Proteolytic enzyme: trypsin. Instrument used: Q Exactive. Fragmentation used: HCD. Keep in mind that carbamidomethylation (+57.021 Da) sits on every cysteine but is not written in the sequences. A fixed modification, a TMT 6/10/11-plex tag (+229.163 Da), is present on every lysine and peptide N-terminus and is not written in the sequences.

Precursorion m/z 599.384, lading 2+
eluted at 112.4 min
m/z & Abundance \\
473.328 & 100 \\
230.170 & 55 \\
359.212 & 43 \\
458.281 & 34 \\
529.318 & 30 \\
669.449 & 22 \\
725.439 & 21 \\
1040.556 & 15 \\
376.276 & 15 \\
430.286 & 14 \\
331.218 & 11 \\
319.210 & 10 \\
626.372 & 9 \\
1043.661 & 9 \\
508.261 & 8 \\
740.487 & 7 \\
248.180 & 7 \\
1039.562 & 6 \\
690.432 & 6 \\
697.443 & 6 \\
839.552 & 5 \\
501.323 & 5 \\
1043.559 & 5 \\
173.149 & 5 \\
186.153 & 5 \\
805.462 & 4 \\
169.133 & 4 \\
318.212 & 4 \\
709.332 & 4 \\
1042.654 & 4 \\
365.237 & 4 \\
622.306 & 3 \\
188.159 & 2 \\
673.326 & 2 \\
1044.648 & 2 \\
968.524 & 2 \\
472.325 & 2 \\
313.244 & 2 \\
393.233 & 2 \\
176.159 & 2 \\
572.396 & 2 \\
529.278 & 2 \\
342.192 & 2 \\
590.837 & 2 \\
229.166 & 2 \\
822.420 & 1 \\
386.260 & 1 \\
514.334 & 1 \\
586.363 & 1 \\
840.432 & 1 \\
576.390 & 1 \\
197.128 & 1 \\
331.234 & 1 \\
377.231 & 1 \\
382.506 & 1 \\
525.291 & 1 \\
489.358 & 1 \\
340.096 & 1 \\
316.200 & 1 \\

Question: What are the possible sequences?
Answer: EVAPVPK - 99%

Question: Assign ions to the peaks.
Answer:
376.276 y(1)
473.328 y(2)
572.396 y(3)
669.449 y(4)
740.487 y(5)
839.552 y(6)
359.212 b(1)
458.281 b(2)
529.318 b(3)
626.372 b(4)
725.439 b(5)
331.218 a(1)
430.286 a(2)
501.323 a(3)
697.443 a(5)
169.133 int. PV-CO
197.128 int. PV
230.170 intact tag

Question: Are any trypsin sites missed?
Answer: No.

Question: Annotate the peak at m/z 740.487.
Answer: The ion at m/z 740.487 is y(5), corresponding to the last 5 residues (APVPK), charge 1+.

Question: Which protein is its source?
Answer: Nicotinate-nucleotide pyrophosphorylase [carboxylating] (QPRT, Q15274), residues 289 to 295.